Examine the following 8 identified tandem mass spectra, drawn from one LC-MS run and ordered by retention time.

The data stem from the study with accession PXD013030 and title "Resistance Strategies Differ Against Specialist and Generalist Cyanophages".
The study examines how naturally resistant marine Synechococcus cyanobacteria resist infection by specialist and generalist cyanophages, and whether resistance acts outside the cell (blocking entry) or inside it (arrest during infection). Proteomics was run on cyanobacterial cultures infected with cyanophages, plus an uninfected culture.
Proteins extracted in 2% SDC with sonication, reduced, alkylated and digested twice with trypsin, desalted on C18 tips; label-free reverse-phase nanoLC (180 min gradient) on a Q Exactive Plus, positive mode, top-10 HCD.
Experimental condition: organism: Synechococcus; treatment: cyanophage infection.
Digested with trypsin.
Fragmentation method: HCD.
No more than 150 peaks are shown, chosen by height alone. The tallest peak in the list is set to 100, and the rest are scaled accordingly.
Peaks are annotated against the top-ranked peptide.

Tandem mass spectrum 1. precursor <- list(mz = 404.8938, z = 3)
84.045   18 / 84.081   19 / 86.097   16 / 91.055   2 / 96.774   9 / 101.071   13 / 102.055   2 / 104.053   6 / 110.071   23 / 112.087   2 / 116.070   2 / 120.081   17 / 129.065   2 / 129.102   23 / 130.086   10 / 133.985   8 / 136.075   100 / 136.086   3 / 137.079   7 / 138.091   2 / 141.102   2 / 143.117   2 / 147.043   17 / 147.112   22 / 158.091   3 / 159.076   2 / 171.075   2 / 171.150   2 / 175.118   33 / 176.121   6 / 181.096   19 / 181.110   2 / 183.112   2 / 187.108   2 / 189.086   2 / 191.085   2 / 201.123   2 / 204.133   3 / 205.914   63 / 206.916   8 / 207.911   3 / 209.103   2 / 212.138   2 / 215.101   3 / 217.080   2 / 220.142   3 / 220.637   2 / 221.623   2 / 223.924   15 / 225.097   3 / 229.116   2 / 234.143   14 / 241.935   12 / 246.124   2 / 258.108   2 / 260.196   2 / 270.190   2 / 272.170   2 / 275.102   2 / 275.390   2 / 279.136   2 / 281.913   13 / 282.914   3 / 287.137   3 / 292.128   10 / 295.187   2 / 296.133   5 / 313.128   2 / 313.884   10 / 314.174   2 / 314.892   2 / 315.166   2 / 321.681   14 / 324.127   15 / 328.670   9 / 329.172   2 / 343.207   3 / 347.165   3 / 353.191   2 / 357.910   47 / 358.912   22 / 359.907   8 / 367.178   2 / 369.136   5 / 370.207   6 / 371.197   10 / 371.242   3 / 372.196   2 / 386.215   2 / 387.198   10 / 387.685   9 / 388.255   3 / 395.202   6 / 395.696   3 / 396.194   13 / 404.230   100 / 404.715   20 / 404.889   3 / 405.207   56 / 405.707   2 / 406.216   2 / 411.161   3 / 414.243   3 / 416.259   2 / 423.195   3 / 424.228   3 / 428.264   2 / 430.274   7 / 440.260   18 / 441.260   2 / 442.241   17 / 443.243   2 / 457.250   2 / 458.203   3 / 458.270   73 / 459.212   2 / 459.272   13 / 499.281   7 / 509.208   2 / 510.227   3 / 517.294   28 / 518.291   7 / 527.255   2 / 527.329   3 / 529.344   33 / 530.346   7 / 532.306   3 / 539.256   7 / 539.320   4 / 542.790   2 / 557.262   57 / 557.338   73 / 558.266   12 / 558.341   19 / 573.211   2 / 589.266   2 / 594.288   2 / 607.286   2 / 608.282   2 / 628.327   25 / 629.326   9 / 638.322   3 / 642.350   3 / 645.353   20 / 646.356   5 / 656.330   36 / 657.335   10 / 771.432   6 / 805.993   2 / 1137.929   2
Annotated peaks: y1 +K = 147.112, y2 +S = 234.143, y3 +H = 371.197, y4 +A = 442.241, y4++ = 221.623, y5 +D = 557.262, y5++ = 279.136, y6 +V = 656.330, y6++ = 328.670, y9+++ +TSV = 315.166, b2 +RL = 270.190, b3 +T = 371.242, b4 +S = 458.270, b5 +V = 557.338, b7 +VD = 771.432, y1-H2O = 129.102, y1-NH3 = 130.086, y3-H2O = 353.191, y4-H2O = 424.228, y5-H2O = 539.256, y6-H2O = 638.322, b4-H2O = 440.260, a4 = 430.274, a5 = 529.344, int. AHS = 296.133, int. DAH = 324.127, int. DAHS = 411.161, int. VDAH = 423.195, imm(K-NH3) = 84.081, imm(L/I) = 86.097, imm(H) = 110.071, imm(R-NH3) = 112.087, y6++ isotope = 329.172, b4-H2O isotope = 441.260, y4 isotope = 443.243, b4 isotope = 459.272, a5 isotope = 530.346, y5 isotope = 558.266, b5 isotope = 558.341, y6 isotope = 657.335
Peptide: RLTSVVDAHSK
Reliability: 99%

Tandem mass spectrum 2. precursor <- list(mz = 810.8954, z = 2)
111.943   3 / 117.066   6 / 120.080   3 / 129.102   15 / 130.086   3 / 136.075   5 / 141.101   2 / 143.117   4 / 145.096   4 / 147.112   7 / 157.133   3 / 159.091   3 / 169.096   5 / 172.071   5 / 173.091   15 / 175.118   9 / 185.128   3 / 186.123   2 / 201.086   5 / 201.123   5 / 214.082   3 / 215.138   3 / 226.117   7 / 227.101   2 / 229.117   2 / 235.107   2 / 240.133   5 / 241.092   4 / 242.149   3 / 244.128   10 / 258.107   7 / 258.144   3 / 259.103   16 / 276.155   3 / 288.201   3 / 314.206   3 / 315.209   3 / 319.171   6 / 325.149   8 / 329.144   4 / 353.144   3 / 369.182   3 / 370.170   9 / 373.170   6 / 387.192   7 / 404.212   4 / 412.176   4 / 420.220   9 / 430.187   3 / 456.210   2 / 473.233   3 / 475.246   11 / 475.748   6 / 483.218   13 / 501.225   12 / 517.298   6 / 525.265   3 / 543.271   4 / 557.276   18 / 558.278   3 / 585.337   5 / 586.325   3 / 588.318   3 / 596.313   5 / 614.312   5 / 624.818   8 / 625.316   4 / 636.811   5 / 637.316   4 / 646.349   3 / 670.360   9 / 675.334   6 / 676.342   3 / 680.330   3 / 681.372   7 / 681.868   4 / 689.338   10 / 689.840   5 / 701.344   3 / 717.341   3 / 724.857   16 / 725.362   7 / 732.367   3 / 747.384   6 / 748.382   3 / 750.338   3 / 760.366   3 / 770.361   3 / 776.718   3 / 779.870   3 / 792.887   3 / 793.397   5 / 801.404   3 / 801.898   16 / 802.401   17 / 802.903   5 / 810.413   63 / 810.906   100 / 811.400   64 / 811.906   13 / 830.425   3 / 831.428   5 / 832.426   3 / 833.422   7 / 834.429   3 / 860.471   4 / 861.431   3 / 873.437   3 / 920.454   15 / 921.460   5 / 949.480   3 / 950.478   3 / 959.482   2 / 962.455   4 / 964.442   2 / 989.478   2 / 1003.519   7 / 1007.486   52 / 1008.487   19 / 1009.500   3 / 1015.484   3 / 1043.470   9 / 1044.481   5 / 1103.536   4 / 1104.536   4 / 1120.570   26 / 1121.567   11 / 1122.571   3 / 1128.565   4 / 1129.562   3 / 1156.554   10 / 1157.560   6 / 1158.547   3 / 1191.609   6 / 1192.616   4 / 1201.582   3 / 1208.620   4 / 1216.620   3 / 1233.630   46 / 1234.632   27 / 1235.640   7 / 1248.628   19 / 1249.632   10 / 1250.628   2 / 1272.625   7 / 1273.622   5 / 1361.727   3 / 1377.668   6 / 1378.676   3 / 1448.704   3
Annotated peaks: y1 +R = 175.118, y3 +GS = 319.171, y4 +T = 420.220, y5 +H = 557.276, y6 +I = 670.360, y7 +Y = 833.422, y8 +S = 920.454, y9 +S = 1007.486, y10 +I = 1120.570, y11 +A = 1191.609, y11++ = 596.313, y12 +G = 1248.628, y12++ = 624.818, y13 +E = 1377.668, y13++ = 689.338, y14 +A = 1448.704, y14++ = 724.857, b2 +TA = 173.091, b3 +A = 244.128, b4 +E = 373.170, b5 +G = 430.187, b6 +A = 501.225, b7 +I = 614.312, b8 +S = 701.344, b12 = 1201.582, b14++ +TG = 680.330, y9-H2O = 989.478, y10-NH3 = 1103.536, b3-H2O = 226.117, b5-H2O = 412.176, b6-H2O = 483.218, b9-H2O = 770.361, a2 = 145.096, a6 = 473.233, prec-H2O++ = 801.898, int. AI-CO = 157.133, int. AI = 185.128, int. AE = 201.086, int. IS = 201.123, int. GAI = 242.149, int. AEG = 258.107, int. AAEG = 329.144, imm(Y) = 136.075, y5 isotope = 558.278, y12++ isotope = 625.316, y13++ isotope = 689.840, y14++ isotope = 725.362, prec-H2O++ isotope = 802.401, prec-H2O++ 2nd isotope = 802.903, y7 isotope = 834.429, y8 isotope = 921.460, y9 isotope = 1008.487, y10-NH3 isotope = 1104.536, y10 isotope = 1121.567, y10 2nd isotope = 1122.571, y11 isotope = 1192.616, y12 isotope = 1249.632, y12 2nd isotope = 1250.628, y13 isotope = 1378.676
Peptide: TAAEGAISSYIHTGSR
Reliability: 90%

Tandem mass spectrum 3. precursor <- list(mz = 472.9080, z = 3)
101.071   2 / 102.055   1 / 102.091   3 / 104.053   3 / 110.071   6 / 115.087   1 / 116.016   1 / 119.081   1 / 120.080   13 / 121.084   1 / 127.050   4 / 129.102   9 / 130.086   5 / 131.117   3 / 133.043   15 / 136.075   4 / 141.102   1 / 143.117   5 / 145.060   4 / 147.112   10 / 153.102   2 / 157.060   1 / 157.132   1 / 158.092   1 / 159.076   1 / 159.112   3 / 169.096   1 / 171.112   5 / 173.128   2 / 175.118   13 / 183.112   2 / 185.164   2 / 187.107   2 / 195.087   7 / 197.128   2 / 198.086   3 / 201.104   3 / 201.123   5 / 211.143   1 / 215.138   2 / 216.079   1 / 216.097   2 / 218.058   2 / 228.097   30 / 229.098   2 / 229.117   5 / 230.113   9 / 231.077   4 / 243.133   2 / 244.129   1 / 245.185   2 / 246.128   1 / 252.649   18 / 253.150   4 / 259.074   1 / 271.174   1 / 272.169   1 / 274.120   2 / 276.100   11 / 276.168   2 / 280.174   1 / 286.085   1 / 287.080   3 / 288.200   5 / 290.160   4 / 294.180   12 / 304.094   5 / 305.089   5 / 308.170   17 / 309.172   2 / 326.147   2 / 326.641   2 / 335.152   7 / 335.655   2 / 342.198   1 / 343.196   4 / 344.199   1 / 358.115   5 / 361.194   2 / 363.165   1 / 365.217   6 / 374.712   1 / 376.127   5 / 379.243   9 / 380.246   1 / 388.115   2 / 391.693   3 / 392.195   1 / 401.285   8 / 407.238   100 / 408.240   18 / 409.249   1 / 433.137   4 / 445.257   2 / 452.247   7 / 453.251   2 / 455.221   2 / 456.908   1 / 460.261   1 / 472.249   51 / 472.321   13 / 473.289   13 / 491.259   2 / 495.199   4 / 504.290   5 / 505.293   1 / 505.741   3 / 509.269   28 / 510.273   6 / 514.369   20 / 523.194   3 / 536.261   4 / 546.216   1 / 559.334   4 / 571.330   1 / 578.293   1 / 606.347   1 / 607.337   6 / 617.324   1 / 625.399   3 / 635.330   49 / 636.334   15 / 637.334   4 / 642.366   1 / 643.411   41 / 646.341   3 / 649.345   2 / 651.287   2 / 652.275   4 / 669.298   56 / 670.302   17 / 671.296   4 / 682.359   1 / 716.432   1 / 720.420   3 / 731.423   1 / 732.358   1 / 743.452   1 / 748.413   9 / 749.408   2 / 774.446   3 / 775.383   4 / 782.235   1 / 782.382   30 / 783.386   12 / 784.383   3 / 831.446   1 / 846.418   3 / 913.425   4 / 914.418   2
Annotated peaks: y1 +K = 147.112, y2 +F = 294.180, y3 +A = 365.217, y3++ = 183.112, y4 +S = 452.247, y5 +G = 509.269, y6 +C(cam) = 669.298, y6++ = 335.152, y7 +L = 782.382, y7++ = 391.693, y8 +M = 913.425, y9++ +P = 505.741, b2 +HG = 195.087, b3 +L = 308.170, b4 +V = 407.238, b5 +P = 504.290, b5++ = 252.649, b6 +M = 635.330, b7 +L = 748.413, b7++ = 374.712, y1-H2O = 129.102, y1-NH3 = 130.086, y2-H2O = 276.168, y5-H2O = 491.259, y6-H2O = 651.287, y6-NH3 = 652.275, y6-H2O++ = 326.147, y6-NH3++ = 326.641, b3-H2O = 290.160, b6-H2O = 617.324, a3 = 280.174, a4 = 379.243, a6 = 607.337, a7 = 720.420, int. GS-H2O = 127.050, int. GL-CO = 143.117, int. GS = 145.060, int. SA = 159.076, int. GL = 171.112, int. VP = 197.128, int. GSA-H2O = 198.086, int. PM-CO = 201.104, int. GSA = 216.097, int. C(cam)G = 218.058, int. PM = 229.098, int. LC(cam)-CO = 246.128, int. LC(cam) = 274.120, int. C(cam)GS-H2O = 287.080, int. C(cam)GS = 305.089, int. GSAF = 363.165, int. C(cam)GSA = 376.127, imm(M) = 104.053, imm(H) = 110.071, imm(F) = 120.080, imm(C(cam)) = 133.043, imm(F) isotope = 121.084, b5++ isotope = 253.150, b3 isotope = 309.172, y6++ isotope = 335.655, a4 isotope = 380.246, y7++ isotope = 392.195, b4 isotope = 408.240, y4 isotope = 453.251, b5 isotope = 505.293, y5 isotope = 510.273, b6 isotope = 636.334, b6 2nd isotope = 637.334, y6 isotope = 670.302, y7 isotope = 783.386, y7 2nd isotope = 784.383
Peptide: HGLVPMLC(cam)GSAFK
Reliability: 99%

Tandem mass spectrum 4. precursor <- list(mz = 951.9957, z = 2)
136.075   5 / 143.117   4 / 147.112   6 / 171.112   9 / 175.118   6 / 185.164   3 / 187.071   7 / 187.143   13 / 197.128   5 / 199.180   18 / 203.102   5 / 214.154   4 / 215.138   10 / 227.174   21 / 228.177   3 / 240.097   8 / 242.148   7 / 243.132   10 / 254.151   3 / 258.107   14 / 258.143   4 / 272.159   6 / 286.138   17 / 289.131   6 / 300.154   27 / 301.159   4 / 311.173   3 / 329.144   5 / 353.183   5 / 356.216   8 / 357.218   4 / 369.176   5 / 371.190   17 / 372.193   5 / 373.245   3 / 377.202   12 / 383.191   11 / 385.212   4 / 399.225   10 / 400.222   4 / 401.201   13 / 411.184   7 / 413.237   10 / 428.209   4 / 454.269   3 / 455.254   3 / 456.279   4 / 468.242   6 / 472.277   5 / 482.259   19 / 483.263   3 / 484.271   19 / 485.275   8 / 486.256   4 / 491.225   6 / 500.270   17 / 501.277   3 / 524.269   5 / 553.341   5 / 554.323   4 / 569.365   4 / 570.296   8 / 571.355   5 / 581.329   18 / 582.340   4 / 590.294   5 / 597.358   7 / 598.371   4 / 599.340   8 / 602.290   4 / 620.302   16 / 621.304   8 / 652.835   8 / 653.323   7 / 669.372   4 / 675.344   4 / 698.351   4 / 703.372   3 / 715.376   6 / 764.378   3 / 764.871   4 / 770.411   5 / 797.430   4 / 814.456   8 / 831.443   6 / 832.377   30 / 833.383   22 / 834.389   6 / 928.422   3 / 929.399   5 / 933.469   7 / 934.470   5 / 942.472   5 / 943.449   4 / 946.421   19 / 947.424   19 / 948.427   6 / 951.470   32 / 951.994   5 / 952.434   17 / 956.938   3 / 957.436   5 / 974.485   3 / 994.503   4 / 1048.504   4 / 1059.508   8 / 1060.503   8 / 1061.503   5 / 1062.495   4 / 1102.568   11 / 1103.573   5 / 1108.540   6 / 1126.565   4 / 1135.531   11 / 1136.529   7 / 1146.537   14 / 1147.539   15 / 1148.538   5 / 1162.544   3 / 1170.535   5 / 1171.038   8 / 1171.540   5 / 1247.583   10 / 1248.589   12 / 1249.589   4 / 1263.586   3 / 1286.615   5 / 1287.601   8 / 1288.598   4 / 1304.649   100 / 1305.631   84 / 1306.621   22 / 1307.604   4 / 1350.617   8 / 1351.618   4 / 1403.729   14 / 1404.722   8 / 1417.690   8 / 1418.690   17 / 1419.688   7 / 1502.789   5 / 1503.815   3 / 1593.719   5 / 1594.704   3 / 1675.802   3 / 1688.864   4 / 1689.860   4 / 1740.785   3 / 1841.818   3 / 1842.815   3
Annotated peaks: y2 +PS = 203.102, y4 +C(cam)K = 491.225, y5 +V = 590.294, y6 +L = 703.372, y8 +GA = 831.443, y9 +Y = 994.503, y10 +N = 1108.540, y12 +PV = 1304.649, y12++ = 652.835, y13 +V = 1403.729, y14 +V = 1502.789, y16 +GE = 1688.864, b2 +TI = 215.138, b3 +G = 272.159, b4 +E = 401.201, b5 +V = 500.270, b6 +V = 599.340, b2-H2O = 197.128, b3-H2O = 254.151, b4-H2O = 383.191, b5-H2O = 482.259, b6-H2O = 581.329, a2 = 187.143, a5 = 472.277, prec++ = 951.994, int. GAL = 242.148, int. GEV = 286.138, int. IGE = 300.154, int. PVN = 311.173, int. IGEV = 399.225, int. PVNYGA = 602.290, imm(Y) = 136.075, int. IGE isotope = 301.159, b5-H2O isotope = 483.263, b5 isotope = 501.277, y13 isotope = 1404.722, y16 isotope = 1689.860
Peptide: TIGEVVPVNYGALVC(cam)KPS
Reliability: 90%
Further peaks fit a co-eluting peptide: ILEQLGTSINPDGWTEK, 2+, precursor 950.99. Ions: y1 = 147.112, b2 = 227.174, b3 = 356.216, y3 = 377.202, b4 = 484.271, b5 = 597.358, y5 = 620.302, y7 = 832.377, y8 = 946.421, y9 = 1059.508, y10 = 1146.537, y11 = 1247.583, y13 = 1417.690

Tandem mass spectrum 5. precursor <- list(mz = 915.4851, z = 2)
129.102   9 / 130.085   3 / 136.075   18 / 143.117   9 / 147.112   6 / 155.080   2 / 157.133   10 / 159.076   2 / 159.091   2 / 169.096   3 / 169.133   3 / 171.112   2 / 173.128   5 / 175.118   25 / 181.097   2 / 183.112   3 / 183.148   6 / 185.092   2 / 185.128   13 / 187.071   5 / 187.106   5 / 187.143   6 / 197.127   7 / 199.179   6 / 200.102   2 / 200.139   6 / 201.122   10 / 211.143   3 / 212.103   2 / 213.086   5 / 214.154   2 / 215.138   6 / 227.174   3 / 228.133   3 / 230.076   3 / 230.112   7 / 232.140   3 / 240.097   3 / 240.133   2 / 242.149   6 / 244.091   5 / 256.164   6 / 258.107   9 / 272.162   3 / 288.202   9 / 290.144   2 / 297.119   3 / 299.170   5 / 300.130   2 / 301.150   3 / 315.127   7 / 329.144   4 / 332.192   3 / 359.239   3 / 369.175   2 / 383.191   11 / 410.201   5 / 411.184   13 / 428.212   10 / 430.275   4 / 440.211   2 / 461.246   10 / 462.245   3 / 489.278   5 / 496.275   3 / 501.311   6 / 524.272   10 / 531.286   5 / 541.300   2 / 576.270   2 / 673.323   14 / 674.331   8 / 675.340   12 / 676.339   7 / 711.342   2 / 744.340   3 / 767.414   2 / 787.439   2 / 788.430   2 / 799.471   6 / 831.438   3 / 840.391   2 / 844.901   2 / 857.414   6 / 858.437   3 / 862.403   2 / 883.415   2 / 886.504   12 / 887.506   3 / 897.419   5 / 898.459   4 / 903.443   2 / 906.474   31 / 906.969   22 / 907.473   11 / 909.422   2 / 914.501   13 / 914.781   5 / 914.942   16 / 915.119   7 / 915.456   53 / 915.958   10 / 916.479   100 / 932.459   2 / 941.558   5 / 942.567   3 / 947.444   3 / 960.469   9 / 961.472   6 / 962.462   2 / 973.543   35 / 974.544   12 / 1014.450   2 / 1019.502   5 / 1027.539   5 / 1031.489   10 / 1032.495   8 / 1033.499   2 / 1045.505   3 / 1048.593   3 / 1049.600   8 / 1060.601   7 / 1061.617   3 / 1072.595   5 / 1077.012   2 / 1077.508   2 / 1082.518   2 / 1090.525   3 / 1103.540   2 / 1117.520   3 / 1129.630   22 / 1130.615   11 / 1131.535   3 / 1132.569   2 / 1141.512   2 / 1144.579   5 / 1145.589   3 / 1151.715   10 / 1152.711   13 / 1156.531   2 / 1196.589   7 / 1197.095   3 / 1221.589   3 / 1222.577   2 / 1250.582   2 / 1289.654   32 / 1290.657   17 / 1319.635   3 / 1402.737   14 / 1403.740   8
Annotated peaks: y1 +R = 175.118, y2 +L = 288.202, y3 +A = 359.239, y4 +A = 430.275, y5 +A = 501.311, y9 = 799.471, y10 +S = 886.504, y11 +S = 973.543, y12 +V = 1072.595, y13 +G = 1129.630, y14 +C(cam) = 1289.654, y15 +L = 1402.737, b2 +QE = 258.107, b3 +G = 315.127, b4 +L = 428.212, b5 +L = 541.300, b8 +C(cam)GV = 857.414, b10 +SS = 1031.489, b2-H2O = 240.097, b3-H2O = 297.119, b4-H2O = 410.201, b4-NH3 = 411.184, b5-NH3 = 524.272, b8-NH3 = 840.391, b10-NH3 = 1014.450, b12-H2O = 1141.512, a2 = 230.112, prec-H2O++ = 906.474, int. GL-CO = 143.117, int. AL-CO = 157.133, int. EG-CO = 159.076, int. VS-H2O = 169.096, int. GL = 171.112, int. AL = 185.128, int. EG = 187.071, int. VS = 187.106, int. LL-CO = 199.179, int. GAA = 200.102, int. LL = 227.174, int. AAV = 242.149, int. AAL = 256.164, int. GAAV = 299.170, y10 isotope = 887.506, prec-H2O++ isotope = 906.969, prec-H2O++ 2nd isotope = 907.473, y11 isotope = 974.544, b10 isotope = 1032.495, b10 2nd isotope = 1033.499, y14 isotope = 1290.657, y15 isotope = 1403.740
Peptide: QEGLLC(cam)GVSSGAAVAAALR
Reliability: 90%

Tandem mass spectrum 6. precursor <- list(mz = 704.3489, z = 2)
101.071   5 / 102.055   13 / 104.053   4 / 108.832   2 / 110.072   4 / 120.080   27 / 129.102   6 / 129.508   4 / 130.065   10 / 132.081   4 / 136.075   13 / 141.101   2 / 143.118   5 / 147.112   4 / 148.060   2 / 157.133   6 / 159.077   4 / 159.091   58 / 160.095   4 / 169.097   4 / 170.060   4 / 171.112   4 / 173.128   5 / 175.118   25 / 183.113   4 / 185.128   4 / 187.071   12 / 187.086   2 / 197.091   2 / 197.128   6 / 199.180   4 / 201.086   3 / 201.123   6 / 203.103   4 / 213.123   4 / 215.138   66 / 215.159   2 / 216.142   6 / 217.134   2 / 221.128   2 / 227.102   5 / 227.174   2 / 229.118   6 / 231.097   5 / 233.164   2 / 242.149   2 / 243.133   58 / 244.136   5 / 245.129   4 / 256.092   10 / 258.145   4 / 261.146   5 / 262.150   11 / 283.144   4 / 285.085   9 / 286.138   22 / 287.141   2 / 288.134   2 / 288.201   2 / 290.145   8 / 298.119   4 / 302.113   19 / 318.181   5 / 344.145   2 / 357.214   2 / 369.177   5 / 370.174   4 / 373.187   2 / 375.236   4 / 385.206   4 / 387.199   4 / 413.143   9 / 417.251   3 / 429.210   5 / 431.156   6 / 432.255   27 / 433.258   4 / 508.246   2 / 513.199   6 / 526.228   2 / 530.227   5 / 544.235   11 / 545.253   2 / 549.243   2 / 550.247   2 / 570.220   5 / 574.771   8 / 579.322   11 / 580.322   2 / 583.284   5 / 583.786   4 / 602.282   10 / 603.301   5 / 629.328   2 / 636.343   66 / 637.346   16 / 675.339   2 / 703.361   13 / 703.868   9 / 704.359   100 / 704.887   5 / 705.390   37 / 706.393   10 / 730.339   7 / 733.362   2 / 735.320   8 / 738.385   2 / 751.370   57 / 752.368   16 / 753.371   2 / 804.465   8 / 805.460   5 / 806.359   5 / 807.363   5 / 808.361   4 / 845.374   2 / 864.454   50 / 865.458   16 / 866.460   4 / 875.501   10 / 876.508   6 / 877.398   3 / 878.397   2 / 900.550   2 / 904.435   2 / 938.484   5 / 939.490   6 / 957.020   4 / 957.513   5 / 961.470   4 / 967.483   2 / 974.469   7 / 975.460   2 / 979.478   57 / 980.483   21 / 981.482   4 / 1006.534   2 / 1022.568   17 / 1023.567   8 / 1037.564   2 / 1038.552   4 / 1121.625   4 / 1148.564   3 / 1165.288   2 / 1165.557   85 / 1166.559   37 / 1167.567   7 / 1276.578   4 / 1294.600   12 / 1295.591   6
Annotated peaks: y1 +R = 175.118, y2 +S = 262.150, y3 +L = 375.236, y4 +G = 432.255, y5 +F = 579.322, y6 +G = 636.343, y7 +D = 751.370, y8 +L = 864.454, y9 +D = 979.478, y10 +W = 1165.557, y10++ = 583.284, y11 +E = 1294.600, b2 +IE = 243.133, b3 +W = 429.210, b4 +D = 544.235, y7-H2O = 733.362, y9-H2O = 961.470, y10-NH3++ = 574.771, b4-H2O = 526.228, a2 = 215.138, int. GL-CO = 143.118, int. GL = 171.112, int. LS-CO = 173.128, int. LS-H2O = 183.113, int. LS = 201.123, int. DL = 229.118, int. GLS = 258.145, int. LDG = 286.138, int. WD = 302.113, int. FGL = 318.181, int. DLD = 344.145, int. EWD-H2O = 413.143, int. EWD = 431.156, imm(E) = 102.055, imm(F) = 120.080, imm(W) = 159.091, imm(W) isotope = 160.095, a2 isotope = 216.142, b2 isotope = 244.136, int. LDG isotope = 287.141, y4 isotope = 433.258, y5 isotope = 580.322, y10++ isotope = 583.786, y6 isotope = 637.346, y7 isotope = 752.368, y7 2nd isotope = 753.371, y8 isotope = 865.458, y8 2nd isotope = 866.460, y9 isotope = 980.483, y9 2nd isotope = 981.482, y10 isotope = 1166.559, y10 2nd isotope = 1167.567
Peptide: IEWDLDGFGLSR
Reliability: 99%

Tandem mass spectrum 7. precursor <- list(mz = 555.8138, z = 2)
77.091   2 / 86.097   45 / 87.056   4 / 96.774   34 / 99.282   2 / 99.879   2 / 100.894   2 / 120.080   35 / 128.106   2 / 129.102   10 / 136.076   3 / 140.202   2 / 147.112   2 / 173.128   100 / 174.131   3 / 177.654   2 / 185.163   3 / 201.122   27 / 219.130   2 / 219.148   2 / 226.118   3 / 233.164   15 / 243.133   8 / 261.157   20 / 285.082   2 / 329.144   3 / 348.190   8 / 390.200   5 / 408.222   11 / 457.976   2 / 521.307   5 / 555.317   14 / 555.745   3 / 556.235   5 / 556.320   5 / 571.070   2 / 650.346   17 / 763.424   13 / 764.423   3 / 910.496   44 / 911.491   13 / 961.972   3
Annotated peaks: y1 +K = 147.112, y2 +N = 261.157, y3 +F = 408.222, y4 +L = 521.307, y5 +E = 650.346, y6 +L = 763.424, y7 +F = 910.496, b2 +SI = 201.122, b3 +F = 348.190, y1-H2O = 129.102, a2 = 173.128, int. LE = 243.133, int. FLE = 390.200, imm(L/I) = 86.097, imm(N) = 87.056, imm(F) = 120.080, a2 isotope = 174.131, y6 isotope = 764.423, y7 isotope = 911.491
Peptide: SIFLELFNK
Reliability: 99%

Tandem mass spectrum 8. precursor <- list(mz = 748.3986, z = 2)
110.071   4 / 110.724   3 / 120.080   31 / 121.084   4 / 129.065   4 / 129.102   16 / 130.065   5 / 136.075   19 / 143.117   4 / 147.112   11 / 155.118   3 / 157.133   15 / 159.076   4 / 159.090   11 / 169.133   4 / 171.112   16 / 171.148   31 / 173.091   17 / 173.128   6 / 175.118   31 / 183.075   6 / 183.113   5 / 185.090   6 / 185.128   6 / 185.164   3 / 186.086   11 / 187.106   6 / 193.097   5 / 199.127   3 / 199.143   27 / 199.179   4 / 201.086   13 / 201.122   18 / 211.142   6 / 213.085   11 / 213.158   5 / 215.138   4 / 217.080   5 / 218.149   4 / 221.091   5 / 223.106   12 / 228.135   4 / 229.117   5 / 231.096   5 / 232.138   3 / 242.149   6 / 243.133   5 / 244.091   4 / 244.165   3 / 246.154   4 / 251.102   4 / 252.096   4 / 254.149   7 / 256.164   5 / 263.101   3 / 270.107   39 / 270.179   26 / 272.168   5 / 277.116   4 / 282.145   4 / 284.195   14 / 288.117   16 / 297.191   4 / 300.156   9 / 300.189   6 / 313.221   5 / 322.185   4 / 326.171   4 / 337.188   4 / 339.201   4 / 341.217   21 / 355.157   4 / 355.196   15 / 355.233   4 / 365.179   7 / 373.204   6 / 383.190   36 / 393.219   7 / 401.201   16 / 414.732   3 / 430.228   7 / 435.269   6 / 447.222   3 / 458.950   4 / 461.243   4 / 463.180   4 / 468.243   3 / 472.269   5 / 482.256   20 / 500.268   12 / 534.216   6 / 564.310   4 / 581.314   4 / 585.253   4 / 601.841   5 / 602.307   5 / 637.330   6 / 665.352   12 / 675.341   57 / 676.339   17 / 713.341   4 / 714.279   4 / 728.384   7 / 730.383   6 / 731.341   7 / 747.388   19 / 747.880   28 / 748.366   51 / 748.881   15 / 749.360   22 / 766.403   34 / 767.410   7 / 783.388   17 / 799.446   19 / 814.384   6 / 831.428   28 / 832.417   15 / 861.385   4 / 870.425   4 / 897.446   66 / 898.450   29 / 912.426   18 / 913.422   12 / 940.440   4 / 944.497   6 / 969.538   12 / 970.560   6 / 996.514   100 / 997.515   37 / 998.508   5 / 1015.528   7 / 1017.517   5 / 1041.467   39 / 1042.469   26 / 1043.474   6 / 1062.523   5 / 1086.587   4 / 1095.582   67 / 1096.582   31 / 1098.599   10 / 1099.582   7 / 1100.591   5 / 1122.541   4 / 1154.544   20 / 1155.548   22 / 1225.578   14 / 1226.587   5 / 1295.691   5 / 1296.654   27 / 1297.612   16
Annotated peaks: y1 +R = 175.118, y2 +F = 322.185, y3 +I = 435.269, y4 +E = 564.310, y5 +T = 665.352, y6 +T = 766.403, y7 +M = 897.446, y8 +V = 996.514, y9 +V = 1095.582, y11 +SI = 1295.691, b2 +EA = 201.086, b3 +S = 288.117, b4 +I = 401.201, b5 +V = 500.268, b7 +VM = 730.383, b8 +T = 831.428, b2-H2O = 183.075, b3-H2O = 270.107, b4-H2O = 383.190, b5-H2O = 482.256, a2 = 173.091, a4 = 373.204, int. AS = 159.076, int. VV-CO = 171.148, int. SI-CO = 173.128, int. SI-H2O = 183.113, int. IV-CO = 185.164, int. VV = 199.143, int. SI = 201.122, int. TE-H2O = 213.085, int. IV = 213.158, int. EI-CO = 215.138, int. TE = 231.096, int. EI = 243.133, int. SIV = 300.189, int. MTTE = 463.180, imm(F) = 120.080, imm(F) isotope = 121.084, y6 isotope = 767.410, y7 isotope = 898.450, y8 isotope = 997.515, y9 isotope = 1096.582
Peptide: EASIVVMTTEIFR
Reliability: 90%